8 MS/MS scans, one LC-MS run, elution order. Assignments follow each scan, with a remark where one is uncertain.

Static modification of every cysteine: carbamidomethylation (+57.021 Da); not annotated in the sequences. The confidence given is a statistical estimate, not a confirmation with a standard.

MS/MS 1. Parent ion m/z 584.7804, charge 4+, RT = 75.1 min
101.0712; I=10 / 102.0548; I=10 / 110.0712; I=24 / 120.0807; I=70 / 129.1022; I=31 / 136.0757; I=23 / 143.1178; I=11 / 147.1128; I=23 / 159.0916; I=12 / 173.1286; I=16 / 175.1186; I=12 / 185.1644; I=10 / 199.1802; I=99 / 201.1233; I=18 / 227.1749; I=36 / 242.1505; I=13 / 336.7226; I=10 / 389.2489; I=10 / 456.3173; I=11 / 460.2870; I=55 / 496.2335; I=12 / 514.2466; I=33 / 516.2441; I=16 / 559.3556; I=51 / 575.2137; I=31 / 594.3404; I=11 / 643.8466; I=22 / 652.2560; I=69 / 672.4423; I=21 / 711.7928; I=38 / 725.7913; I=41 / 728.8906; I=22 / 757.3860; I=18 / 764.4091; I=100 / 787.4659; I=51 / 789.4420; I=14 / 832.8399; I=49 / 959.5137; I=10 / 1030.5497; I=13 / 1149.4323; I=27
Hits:
1) [-17.0265]-QDHNGFSHQDPGFVDLVANKK (prob. 90%)
PTMs: cyclisation to pyroglutamate on the N-terminus; Theoretical neutral mass: 2335.0982 Da; Share of listed intensity explained: 52%; Stretches of unproven order: Q1-D10, P11-G12, N19-K20
Fragment assignments: 101.0712 = imm. Q, 110.0712 = imm. H, 120.0807 = imm. F, 129.1022 = y1-H2O, 147.1128 = y1, 336.7226 = y6++, 389.2489 = y3, 460.2870 = y4, 516.2441 = int(PGFVD), 559.3556 = y5, 575.2137 = b10++, 594.3404 = y11++, 652.2560 = b12++, 672.4423 = y6, 725.7913 = b13++, 787.4659 = y7, 832.8399 = b15++, 1149.4323 = b10

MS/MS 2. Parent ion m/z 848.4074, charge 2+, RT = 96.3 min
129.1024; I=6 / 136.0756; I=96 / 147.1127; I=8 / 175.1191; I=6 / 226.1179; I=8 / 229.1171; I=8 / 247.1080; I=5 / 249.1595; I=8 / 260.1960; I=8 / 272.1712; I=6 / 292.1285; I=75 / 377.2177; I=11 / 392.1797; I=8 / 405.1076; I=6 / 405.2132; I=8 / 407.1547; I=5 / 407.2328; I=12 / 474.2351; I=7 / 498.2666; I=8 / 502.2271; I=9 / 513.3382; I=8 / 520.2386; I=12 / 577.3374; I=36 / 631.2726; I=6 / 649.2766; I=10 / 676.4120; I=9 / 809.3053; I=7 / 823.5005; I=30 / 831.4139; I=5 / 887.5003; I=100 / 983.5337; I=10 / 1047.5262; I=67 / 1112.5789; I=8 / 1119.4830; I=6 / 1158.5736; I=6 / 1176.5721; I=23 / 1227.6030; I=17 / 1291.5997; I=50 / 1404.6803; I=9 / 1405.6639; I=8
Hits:
1) AGYLDECPNVGLM[+15.9949]LK (prob. 99%)
PTMs: oxidation on M13; Theoretical neutral mass: 1694.8008 Da; Share of listed intensity explained: 91%; Stretches of unproven order: A1-Y3, P8-N9, G11-L12
Fragment assignments: 129.1024 = y1-H2O, 136.0756 = imm. Y, 147.1127 = y1, 229.1171 = int(LD), 260.1960 = y2, 292.1285 = b3, 377.2177 = a4, 392.1797 = int(YLD), 405.1076 = int(DEC), 405.2132 = b4, 407.2328 = y3, 502.2271 = b5-H2O, 513.3382 = y5-CH4SO, 520.2386 = b5, 577.3374 = y5, 631.2726 = b6-H2O, 649.2766 = b6, 676.4120 = y6, 809.3053 = b7, 823.5005 = y8-CH4SO, 887.5003 = y8, 983.5337 = y9-CH4SO, 1047.5262 = y9, 1112.5789 = y10-CH4SO, 1119.4830 = b10, 1158.5736 = y10-H2O, 1176.5721 = y10, 1227.6030 = y11-CH4SO, 1291.5997 = y11, 1404.6803 = y12

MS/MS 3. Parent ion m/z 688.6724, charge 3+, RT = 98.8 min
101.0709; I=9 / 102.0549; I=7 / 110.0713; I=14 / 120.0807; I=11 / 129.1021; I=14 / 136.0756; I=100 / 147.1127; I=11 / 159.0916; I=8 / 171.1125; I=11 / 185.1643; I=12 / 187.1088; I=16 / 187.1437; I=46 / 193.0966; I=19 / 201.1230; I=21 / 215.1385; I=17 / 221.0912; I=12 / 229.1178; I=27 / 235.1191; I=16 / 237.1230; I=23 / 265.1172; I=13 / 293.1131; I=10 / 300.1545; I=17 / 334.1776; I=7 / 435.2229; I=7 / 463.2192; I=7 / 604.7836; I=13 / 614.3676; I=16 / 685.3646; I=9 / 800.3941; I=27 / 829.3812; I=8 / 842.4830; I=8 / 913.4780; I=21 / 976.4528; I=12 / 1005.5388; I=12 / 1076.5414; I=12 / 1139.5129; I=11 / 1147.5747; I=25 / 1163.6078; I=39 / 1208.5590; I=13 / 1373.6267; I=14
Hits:
1) VAGNVGSASLPGSDEIWNYK (prob. 60%)
Fragment assignments: 102.0549 = imm. E, 129.1021 = y1-H2O, 136.0756 = imm. Y, 147.1127 = y1, 159.0916 = imm. W, 171.1125 = b2, 604.7836 = y10++, 1208.5590 = y10
Probable co-eluting peptide: VEAYIDYLYAR, 2+, precursor 688.35. Ions: 229.1178 = b2, 300.1545 = b3, 463.2192 = b4, 685.3646 = y5, 800.3941 = y6, 913.4780 = y7, 1076.5414 = y8, 1147.5747 = y9

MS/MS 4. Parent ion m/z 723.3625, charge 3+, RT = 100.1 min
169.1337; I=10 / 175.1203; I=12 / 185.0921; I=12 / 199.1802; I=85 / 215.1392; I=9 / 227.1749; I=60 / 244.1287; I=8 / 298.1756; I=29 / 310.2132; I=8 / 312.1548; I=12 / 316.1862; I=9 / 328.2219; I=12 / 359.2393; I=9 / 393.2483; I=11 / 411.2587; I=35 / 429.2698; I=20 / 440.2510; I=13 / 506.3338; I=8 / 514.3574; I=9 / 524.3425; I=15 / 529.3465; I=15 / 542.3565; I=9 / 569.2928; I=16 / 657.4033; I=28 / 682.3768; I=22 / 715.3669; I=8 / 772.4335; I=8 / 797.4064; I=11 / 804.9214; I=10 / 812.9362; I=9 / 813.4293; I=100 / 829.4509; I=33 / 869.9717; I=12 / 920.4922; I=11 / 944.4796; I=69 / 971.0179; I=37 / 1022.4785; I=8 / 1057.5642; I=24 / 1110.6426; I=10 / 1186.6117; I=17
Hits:
1) GHSGGEQPAIVLNQMMEITR (prob. 60%)
2) M[+15.9949]RTGLGMVFQSFNLWAHR at M+1 (prob. 15%)
More than one peptide fits the precursor and some of the fragments.
Fragment assignments (best match): 175.1203 = y1, 813.4293 = y14-H2O++, 1022.4785 = y8

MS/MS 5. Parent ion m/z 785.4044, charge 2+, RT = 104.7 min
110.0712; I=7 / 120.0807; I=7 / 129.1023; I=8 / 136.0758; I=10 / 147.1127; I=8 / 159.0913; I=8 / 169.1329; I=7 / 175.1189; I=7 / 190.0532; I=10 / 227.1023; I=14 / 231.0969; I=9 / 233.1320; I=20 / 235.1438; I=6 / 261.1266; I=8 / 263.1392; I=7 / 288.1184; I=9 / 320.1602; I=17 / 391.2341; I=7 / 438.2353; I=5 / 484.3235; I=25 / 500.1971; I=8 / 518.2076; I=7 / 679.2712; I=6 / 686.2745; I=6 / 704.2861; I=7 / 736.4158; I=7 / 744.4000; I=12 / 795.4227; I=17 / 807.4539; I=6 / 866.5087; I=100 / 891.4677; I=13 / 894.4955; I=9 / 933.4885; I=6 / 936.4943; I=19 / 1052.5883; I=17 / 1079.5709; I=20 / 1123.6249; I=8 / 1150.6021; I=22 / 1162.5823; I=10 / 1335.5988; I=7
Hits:
1) TESEAWPLGDPVLR (prob. 90%)
PTMs: none; Theoretical neutral mass: 1568.7835 Da; Share of listed intensity explained: 42%; Stretches of unproven order: T1-E2, S3-E4, P7-D10, P11-L13
Fragment assignments: 159.0913 = imm. W, 175.1189 = y1, 231.0969 = b2, 288.1184 = int(SEA), 484.3235 = y4, 500.1971 = b5-H2O, 518.2076 = b5, 686.2745 = b6-H2O, 704.2861 = b6, 866.5087 = y8, 1052.5883 = y9, 1123.6249 = y10
Probable co-eluting peptide: WIHSIVAEPEIGQVYEGTVVK, 3+, precursor 785.42. Ions: 147.1127 = y1, 736.4158 = b6, 795.4227 = y7, 807.4539 = b7, 894.4955 = y8, 936.4943 = b8, 1079.5709 = y10, 1162.5823 = b10

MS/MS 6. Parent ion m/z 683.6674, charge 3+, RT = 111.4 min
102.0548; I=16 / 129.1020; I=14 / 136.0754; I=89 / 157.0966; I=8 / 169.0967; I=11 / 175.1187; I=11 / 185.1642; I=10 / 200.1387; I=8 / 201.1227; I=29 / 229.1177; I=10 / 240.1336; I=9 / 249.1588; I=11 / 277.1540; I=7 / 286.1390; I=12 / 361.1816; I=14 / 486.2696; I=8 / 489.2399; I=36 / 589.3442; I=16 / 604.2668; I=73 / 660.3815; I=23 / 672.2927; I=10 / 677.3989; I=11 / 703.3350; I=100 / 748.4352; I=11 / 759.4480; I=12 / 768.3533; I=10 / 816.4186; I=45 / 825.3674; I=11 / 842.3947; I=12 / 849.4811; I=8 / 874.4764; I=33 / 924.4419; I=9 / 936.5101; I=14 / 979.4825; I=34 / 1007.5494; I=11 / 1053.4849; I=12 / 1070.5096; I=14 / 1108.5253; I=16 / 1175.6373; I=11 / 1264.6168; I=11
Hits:
1) DLNNNTIGVEYLVDQGER (prob. 99%)
PTMs: none; Theoretical neutral mass: 2047.9811 Da; Share of listed intensity explained: 76%; Stretches of unproven order: D1-L2, N3-T6, G16-E17
Fragment assignments: 102.0548 = imm. E, 129.1020 = int(GV-CO), 136.0754 = imm. Y, 157.0966 = int(GV), 175.1187 = y1, 201.1227 = a2, 229.1177 = b2, 249.1588 = int(YL-CO), 277.1540 = int(YL), 286.1390 = int(GVE), 361.1816 = y3, 489.2399 = y4, 604.2668 = y5, 672.2927 = b6, 703.3350 = y6, 768.3533 = b7-NH3, 816.4186 = y7, 825.3674 = b8-NH3, 842.3947 = b8, 924.4419 = b9-NH3, 979.4825 = y8, 1053.4849 = b10-NH3, 1070.5096 = b10, 1108.5253 = y9, 1264.6168 = y11
Probable co-eluting peptide: HGLPALAVDPAASTAALFQAK, 3+, precursor 683.71. Ions: 589.3442 = b6, 660.3815 = b7, 677.3989 = y6, 748.4352 = y7, 759.4480 = b8, 849.4811 = y8, 874.4764 = b9, 936.5101 = y9, 1007.5494 = y10, 1175.6373 = y12

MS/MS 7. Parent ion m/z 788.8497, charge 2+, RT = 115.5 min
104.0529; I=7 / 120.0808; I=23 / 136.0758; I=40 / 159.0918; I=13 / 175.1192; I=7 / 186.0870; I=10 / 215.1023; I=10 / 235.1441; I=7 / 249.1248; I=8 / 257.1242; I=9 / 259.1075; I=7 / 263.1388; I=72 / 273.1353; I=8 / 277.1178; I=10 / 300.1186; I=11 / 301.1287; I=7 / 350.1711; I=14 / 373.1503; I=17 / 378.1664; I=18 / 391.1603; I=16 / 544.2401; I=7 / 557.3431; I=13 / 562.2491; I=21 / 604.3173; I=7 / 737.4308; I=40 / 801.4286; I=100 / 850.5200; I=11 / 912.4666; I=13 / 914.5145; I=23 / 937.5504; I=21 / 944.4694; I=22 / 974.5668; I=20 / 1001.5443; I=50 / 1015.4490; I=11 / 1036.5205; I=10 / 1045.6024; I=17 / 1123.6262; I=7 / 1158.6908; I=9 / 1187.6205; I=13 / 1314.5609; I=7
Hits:
1) ENAKDFYFPDSPF (prob. 90%)
PTMs: none; Theoretical neutral mass: 1575.6882 Da; Share of listed intensity explained: 28%; Stretches of unproven order: E1-F8, P9-D10, P12-F13
Fragment assignments: 120.0808 = imm. F, 136.0758 = imm. Y, 263.1388 = y2, 300.1186 = int(PDS), 350.1711 = y3, 544.2401 = y5-H2O, 562.2491 = y5, 1015.4490 = b8, 1314.5609 = b11
Probable co-eluting peptide: EFNWSLPM[+15.9949]PTIAR, 2+, precursor 789.39. Ions: 175.1192 = y1, 277.1178 = b2, 391.1603 = b3, 557.3431 = y5, 801.4286 = y7, 914.5145 = y8, 1001.5443 = y9, 1187.6205 = y10

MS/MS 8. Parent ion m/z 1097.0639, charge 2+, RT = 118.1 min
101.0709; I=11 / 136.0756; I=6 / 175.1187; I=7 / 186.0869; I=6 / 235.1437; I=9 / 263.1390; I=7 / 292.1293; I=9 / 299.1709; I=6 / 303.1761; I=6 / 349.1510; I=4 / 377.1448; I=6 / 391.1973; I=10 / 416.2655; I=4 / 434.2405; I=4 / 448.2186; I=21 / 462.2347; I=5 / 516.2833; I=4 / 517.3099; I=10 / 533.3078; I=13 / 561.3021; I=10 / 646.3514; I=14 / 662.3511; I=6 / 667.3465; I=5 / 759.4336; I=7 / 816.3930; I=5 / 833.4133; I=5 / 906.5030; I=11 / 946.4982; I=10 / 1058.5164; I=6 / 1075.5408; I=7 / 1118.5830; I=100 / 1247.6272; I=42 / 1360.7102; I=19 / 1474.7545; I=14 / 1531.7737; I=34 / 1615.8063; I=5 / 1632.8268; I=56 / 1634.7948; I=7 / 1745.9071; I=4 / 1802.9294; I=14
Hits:
1) VYQGITGNLEPDFIETLQR (prob. 50%)
2) VYQGITGNIEPDFIETLQR (prob. 50%)
Leucine and isoleucine cannot be told apart here.
Fragment assignments (best match): 101.0709 = imm. Q, 136.0756 = imm. Y, 175.1187 = y1, 186.0869 = int(QG), 235.1437 = a2, 263.1390 = b2, 292.1293 = int(YQ), 299.1709 = int(QGI), 303.1761 = y2, 349.1510 = int(YQG), 391.1973 = b3, 416.2655 = y3, 448.2186 = b4, 462.2347 = int(YQGI), 517.3099 = y4, 533.3078 = a5, 561.3021 = b5, 646.3514 = y5, 662.3511 = b6, 759.4336 = y6, 816.3930 = b8-NH3, 833.4133 = b8, 906.5030 = y7, 946.4982 = b9, 1058.5164 = b10-NH3, 1075.5408 = b10, 1118.5830 = y9, 1247.6272 = y10, 1360.7102 = y11, 1474.7545 = y12, 1531.7737 = y13, 1615.8063 = y14-NH3, 1632.8268 = y14, 1745.9071 = y15, 1802.9294 = y16

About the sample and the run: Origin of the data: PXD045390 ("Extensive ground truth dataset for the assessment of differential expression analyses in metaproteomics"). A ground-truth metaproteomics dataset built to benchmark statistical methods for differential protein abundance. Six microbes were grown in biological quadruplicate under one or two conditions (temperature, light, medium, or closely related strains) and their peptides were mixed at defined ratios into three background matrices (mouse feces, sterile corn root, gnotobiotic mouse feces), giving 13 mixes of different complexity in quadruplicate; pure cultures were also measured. The proteins were cleaved with trypsin. Instrument = Orbitrap Exploris 480; fragmentation = HCD.